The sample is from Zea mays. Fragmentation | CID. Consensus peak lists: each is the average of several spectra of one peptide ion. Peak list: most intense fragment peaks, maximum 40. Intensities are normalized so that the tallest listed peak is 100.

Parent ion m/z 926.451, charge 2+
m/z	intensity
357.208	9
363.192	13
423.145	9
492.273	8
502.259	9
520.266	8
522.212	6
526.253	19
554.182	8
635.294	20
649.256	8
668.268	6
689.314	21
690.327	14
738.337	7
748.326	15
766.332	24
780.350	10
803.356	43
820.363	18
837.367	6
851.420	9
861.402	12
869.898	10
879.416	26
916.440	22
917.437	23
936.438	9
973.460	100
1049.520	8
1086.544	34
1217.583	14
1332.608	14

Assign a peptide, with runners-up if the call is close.
LVGSYDMLGLNYYTSR [confident]

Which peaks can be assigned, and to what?
973.460 y8+, 803.356 y6+, 1086.544 y9+, 879.416 b8+, 766.332 b7+, 917.437 prec-H2O++, 916.440 y7+, 689.314 y5+, 635.294 b6+, 526.253 y4+, 820.363 y14++, 690.327 y5+ isotope, 1217.583 y10+, 1332.608 y11+, 363.192 y3+, 861.402 b8-H2O+, 869.898 y15++, 936.438 b9+, 423.145 internal-GSYD, 502.259 b5-H2O+, 357.208 b4+, 851.420 a8+, 520.266 b5+, 492.273 a5+, 1049.520 b10+, 738.337 a7+

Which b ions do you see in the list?
b4, b5, b6, b7, b8, b9 and b10.

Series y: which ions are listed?
y3, y4, y5, y6, y7, y8, y9, y10, y11, y14 and y15.